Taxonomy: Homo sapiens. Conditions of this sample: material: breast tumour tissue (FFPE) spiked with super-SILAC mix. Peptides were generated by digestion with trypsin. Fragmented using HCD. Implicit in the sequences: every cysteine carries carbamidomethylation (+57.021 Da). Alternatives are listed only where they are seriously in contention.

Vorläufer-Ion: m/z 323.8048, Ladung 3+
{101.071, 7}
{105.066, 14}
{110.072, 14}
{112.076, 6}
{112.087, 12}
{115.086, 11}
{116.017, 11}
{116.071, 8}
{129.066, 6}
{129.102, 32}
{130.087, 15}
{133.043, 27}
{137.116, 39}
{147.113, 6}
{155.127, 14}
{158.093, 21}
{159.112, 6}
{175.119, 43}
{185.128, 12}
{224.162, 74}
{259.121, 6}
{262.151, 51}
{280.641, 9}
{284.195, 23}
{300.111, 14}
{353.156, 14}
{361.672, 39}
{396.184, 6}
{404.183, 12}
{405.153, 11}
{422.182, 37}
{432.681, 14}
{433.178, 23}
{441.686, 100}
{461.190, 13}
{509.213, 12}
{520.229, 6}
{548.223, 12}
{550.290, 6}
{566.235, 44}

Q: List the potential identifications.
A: SCRGSCSR
Match confidence: 0.99
Competing matches: nothing close

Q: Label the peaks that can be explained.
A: 112.087 -> imm R-17 | 133.043 -> imm C(cam) | 158.093 -> y1-17 | 175.119 -> y1 | 262.151 -> y2 | 353.156 -> y6-17^2 | 361.672 -> y6^2 | 405.153 -> y3-17 | 422.182 -> y3 | 432.681 -> y7-18^2 | 433.178 -> y7-17^2 | 441.686 -> y7^2 | 461.190 -> b4 | 509.213 -> y4 | 520.229 -> a5 | 548.223 -> b5 | 566.235 -> y5